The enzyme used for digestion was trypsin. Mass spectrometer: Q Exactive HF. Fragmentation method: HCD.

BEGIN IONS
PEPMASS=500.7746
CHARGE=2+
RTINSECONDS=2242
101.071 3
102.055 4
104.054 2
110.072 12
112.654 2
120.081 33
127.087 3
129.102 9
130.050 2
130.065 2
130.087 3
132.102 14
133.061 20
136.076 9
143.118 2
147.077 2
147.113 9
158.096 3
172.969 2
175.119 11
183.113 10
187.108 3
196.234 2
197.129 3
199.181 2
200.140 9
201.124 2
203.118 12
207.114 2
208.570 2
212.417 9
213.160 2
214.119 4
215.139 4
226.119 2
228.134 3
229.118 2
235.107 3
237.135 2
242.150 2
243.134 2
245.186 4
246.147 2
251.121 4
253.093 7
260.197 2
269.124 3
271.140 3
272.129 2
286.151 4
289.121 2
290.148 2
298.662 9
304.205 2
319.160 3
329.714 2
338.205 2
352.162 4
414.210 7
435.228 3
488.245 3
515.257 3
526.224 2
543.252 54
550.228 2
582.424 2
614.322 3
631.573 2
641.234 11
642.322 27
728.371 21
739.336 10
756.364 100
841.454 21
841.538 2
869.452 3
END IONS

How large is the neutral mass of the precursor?
By the relation M = (m/z − 1.00728) × 2, M is 999.535 Da.

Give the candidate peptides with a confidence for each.
REQEVNIL, probability 0.99

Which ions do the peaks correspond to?
756.364	b_6
543.252	b_4
642.322	b_5
728.371	a_6
841.454	a_7
132.102	y_1
739.336	b_6-NH3
200.140	int(NI-CO)
414.210	b_3
102.055	imm(E)
214.119	int(VN)
245.186	y_2
286.151	b_2
228.134	int(NI)
614.322	a_5
515.257	a_4
869.452	b_7
101.071	imm(Q)
269.124	b_2-NH3
435.228	b_7++
229.118	int(EV)
201.124	int(EV-CO)
526.224	b_4-NH3
272.129	b_4++